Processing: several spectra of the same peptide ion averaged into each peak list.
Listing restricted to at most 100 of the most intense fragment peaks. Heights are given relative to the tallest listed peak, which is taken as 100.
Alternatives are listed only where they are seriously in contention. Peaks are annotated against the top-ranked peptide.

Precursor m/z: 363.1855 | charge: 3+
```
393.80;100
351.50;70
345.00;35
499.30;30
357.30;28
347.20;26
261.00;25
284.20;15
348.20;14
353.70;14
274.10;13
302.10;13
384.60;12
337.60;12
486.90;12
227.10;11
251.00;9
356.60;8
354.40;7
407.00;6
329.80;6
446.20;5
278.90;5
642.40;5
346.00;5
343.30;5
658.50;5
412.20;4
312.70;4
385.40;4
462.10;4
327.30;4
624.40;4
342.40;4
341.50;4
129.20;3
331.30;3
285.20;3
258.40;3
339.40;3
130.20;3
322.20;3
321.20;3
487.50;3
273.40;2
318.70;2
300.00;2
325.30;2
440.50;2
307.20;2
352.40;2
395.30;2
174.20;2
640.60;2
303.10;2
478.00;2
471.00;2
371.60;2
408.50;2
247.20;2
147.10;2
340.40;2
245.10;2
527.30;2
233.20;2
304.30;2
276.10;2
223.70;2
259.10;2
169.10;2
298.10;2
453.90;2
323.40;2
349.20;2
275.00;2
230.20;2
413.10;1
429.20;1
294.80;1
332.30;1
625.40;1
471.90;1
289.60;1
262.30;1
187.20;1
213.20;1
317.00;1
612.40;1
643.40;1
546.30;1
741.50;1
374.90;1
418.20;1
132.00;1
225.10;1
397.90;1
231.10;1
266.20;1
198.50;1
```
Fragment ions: [(274.10, "a2"), (284.20, "b2-H2O"), (302.10, "b2"), (329.80, "y6++"), (347.20, "y3"), (357.30, "p-H2O+++"), (393.80, "y7++"), (412.20, "b3-H2O"), (413.10, "b3-H2O isotope"), (446.20, "y4"), (486.90, "y8++"), (642.40, "b5"), (643.40, "b5 isotope")]
Shortlist:
  DWKPDVAEK | firm
Formula: C49H74N12O16; Intensity explained: 36%; Backbone bonds with an ion: 5 of 8; Protein match: Cell wall alpha-1,3-glucan synthase ags1 (ags1, Q9USK8); Location: 287-295

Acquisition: In terms of species, the sample is from Schizosaccharomyces pombe. MS2 fragmentation method: CID. The fragment scans are low resolution (about ±0.5 m/z).